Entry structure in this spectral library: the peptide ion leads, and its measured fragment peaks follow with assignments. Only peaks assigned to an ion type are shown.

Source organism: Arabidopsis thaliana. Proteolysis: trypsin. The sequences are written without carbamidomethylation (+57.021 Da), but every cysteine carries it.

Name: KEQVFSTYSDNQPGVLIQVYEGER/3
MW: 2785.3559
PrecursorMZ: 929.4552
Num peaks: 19
155.081 264 int PG
175.118 388 y1
240.135 265 b2-H2O
242.148 129 int IQ
254.149 178 int PGV
361.183 207 y3
485.271 157 b4
490.228 229 y4
632.332 270 b5
653.290 651 y5
752.355 328 y6
802.417 135 b7-H2O
880.414 797 y7
983.479 326 b8
993.494 843 y8
1106.573 773 y9
1299.582 166 b11
1359.720 999 y12
1427.647 311 b12
Confidence: 0.90